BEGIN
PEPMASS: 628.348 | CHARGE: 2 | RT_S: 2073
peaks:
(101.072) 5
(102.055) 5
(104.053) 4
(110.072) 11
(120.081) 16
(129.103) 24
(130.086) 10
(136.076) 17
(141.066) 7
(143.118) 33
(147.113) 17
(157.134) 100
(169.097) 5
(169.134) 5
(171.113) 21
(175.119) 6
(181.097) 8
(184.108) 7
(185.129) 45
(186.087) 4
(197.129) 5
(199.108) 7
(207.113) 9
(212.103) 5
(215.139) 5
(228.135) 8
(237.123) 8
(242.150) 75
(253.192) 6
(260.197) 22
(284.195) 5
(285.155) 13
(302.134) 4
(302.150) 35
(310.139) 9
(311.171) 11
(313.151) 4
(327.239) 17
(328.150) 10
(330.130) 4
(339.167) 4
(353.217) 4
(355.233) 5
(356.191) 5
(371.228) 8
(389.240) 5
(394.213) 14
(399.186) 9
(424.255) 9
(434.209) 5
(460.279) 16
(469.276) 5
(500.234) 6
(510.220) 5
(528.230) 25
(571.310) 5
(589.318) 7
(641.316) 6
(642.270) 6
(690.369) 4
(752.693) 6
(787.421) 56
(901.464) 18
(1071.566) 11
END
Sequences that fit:
  ALGLNPTEAEIK (prob. 99%)
PTMs: none | Theoretical neutral mass: 1254.6820 Da | Explained intensity: 76% | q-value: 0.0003 | Neutral mass: 1254.681 Da
Identified fragments: a2 = 157.134, b3 = 242.150, y7 = 787.421, b2 = 185.129, int. LG-CO = 143.118, int. PTEAE = 528.230, y1-H2O = 129.103, y2 = 260.197, int. LG = 171.113, y8 = 901.464, a4 = 327.239, y1 = 147.113, y4 = 460.279, y7++ = 394.213, int. GLN = 285.155, y10 = 1071.566, int. PTE = 328.150, y1-NH3 = 130.086, int. PTEA = 399.186, int. PTE-H2O = 310.139, int. LN = 228.135, int. PT-H2O = 181.097, y3-H2O = 371.228, int. NP-CO = 184.108, int. PT = 199.108, y5 = 589.318, int. PTEAEI = 641.316, int. NP = 212.103, int. LGL = 284.195, b4 = 355.233, E immonium = 102.055, y3 = 389.240, b5 = 469.276, y5-H2O = 571.310, y6 = 690.369, int. EAE = 330.130, int. TEA = 302.134, int. NPT = 313.151

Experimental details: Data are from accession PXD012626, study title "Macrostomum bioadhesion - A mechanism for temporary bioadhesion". Sample origin: Macrostomum lignano. Peptides were produced with trypsin as the protease. For these measurements the instrument was Q Exactive and fragmentation was done by HCD.